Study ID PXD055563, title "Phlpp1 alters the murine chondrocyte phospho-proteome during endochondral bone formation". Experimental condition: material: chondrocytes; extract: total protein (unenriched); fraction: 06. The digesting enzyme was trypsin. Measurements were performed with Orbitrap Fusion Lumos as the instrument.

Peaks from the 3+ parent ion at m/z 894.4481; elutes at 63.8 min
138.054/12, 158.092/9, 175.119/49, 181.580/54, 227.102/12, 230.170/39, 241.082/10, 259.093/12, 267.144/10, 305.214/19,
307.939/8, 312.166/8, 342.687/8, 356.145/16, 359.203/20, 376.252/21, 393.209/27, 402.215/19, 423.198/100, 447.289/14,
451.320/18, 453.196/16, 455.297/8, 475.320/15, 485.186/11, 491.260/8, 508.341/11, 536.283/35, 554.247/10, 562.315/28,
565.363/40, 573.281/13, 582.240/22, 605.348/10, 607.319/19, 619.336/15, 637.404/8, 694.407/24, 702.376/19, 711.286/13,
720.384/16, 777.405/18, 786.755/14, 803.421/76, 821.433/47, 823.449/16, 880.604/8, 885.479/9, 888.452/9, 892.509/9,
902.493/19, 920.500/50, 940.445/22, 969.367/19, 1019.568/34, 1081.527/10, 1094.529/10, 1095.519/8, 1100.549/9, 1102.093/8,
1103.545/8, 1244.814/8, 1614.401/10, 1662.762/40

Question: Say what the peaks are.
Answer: {"y1 +K[+304.2071]": 451.320, "y2 +G": 508.341, "y3 +G": 565.363, "y4 +E": 694.407, "y5 +E": 823.449, "y7 +EE": 1081.527, "y12": 1662.762, "b1 +[+304.2071]-A": 376.252, "b2 +A": 447.289, "b3 +D": 562.315, "b4 +G": 619.336, "b5 +T": 720.384, "b6 +T": 821.433, "b7 +V": 920.500, "b8 +V": 1019.568, "b5-H2O": 702.376, "b6-H2O": 803.421, "b7-H2O": 902.493, "a7": 892.509, "precursor-H2O+++": 888.452, "internal PEE": 356.145, "internal PPEE": 453.196, "internal PEEE": 485.186, "internal PPEEE": 582.240, "internal PPEEEE": 711.286, "intact tag": 305.214}

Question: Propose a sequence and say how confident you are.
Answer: [+304.2071]-AADGTTVVPPEEEEEEEGGK[+304.2071]
How sure: 0.99

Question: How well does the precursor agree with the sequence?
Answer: Calculated m/z 894.4477 implies an error of +0.5 ppm.

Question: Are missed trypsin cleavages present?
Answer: No site was missed.

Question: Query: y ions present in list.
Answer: y1, y2, y3, y4, y5, y7 and y12.

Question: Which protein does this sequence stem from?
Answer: FERM, ARHGEF and pleckstrin domain-containing protein 1 (Farp1, F8VPU2), residues 439 to 458.